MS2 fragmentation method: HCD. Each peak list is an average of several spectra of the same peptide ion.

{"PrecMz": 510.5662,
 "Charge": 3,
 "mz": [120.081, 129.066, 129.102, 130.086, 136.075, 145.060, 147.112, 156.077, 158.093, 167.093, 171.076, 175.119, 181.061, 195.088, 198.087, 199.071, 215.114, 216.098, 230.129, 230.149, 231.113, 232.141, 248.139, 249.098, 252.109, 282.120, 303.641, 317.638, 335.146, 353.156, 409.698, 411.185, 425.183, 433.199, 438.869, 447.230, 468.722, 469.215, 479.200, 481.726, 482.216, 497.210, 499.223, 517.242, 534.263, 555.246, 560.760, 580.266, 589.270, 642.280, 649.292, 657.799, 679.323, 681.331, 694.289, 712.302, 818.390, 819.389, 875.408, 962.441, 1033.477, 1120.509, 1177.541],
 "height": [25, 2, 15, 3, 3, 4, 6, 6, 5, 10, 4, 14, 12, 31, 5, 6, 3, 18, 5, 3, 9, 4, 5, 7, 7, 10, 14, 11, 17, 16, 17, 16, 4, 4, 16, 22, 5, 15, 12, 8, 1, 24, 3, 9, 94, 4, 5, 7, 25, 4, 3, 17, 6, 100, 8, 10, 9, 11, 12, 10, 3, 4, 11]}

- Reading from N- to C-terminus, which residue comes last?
  Arginine, written R.

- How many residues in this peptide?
  The peptide has 15 residues.

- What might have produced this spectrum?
  SQHGSASGHFSSQGR
Probability: 99%

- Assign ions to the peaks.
  681.331	y6
534.263	y5
195.088	int(HG)
589.270	y12²⁺
120.081	immonium F
497.210	b5
447.230	y4
216.098	b2
657.799	y13²⁺
409.698	y7²⁺
335.146	b3-H2O
353.156	b3
438.869	y13³⁺
469.215	a5
175.119	y1
875.408	y8
479.200	b5-H2O
1177.541	y12
712.302	b8
962.441	y9
282.120	int(HGS)
167.093	int(HG-CO)
818.390	y7
517.242	y10²⁺
481.726	y9²⁺
694.289	b8-H2O
580.266	y12-H2O²⁺
199.071	b2-NH3
158.093	y1-NH3
198.087	b2-H2O
560.760	y11²⁺
1120.509	y11
145.060	int(GS)
232.141	y2
425.183	b9²⁺
649.292	y13-NH3²⁺
215.114	y2-NH3
1033.477	y10